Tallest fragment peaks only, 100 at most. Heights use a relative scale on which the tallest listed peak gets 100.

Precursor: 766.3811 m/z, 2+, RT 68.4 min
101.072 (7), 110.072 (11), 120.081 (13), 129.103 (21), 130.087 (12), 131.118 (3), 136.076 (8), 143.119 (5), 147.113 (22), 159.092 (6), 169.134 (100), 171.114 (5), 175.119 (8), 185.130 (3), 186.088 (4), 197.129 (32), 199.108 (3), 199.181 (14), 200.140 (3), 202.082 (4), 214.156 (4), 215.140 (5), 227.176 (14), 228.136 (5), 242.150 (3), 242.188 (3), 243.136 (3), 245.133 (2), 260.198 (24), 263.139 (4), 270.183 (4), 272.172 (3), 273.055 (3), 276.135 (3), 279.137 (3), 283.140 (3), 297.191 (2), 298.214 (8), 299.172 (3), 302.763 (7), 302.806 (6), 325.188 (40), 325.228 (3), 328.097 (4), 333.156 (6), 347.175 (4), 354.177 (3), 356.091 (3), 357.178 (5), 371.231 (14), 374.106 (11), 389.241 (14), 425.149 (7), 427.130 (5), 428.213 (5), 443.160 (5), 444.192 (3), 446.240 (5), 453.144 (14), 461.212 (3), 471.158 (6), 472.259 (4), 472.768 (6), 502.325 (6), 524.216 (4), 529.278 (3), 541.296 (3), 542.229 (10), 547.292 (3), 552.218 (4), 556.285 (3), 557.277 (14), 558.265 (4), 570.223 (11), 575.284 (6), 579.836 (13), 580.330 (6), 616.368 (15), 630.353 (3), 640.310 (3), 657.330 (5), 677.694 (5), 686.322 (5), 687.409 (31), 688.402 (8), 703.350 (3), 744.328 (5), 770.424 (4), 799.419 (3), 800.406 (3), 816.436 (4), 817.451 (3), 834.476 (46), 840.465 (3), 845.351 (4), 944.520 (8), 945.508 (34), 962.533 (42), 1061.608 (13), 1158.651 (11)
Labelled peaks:
y1+ +K: 147.113
y2+ +L: 260.198
y3+ +E: 389.241
y4+ +I: 502.325
y5+ +N: 616.368
y6+ +A: 687.409
y7+ +F: 834.476
y8+ +Q: 962.533
y9+ +V: 1061.608
y10+ +P: 1158.651
y10++: 579.836
y11++ +T: 630.353
b2+ +C[+39.9949]E: 273.055
b3+ +T: 374.106
b4+ +P: 471.158
b5+ +V: 570.223
b7+ +QF: 845.351
y1-H2O+: 129.103
y1-NH3+: 130.087
y2-H2O+: 242.188
y3-H2O+: 371.231
y7-NH3+: 817.451
y8-H2O+: 944.520
y8-NH3+: 945.508
y8-H2O++: 472.768
b3-H2O+: 356.091
b4-H2O+: 453.144
b5-H2O+: 552.218
a4+: 443.160
a5+: 542.229
int(PV-CO): 169.134
int(TP-CO): 171.114
int(AN): 186.088
int(PV): 197.129
int(TP): 199.108
int(VQ-CO): 200.140
int(IE-CO): 215.140
int(VQ): 228.136
int(IE): 243.136
int(QF): 276.135
int(ANI): 299.172
int(PVQ): 325.188
int(FAN): 333.156
int(QFA): 347.175
int(NIE): 357.178
int(ANIE): 428.213
int(VQFA): 446.240
int(PVQF): 472.259
immonium Q: 101.072
immonium F: 120.081
Top candidate: C[+39.9949]ETPVQFANIELK
Posterior probability: 0.75
Close rivals: none
Measured neutral mass: 1530.748 Da

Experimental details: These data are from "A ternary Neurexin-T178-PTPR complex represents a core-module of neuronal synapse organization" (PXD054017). Species listed for the study: Mus musculus and Rattus norvegicus. Digestion protease: trypsin. Dissociation method: HCD.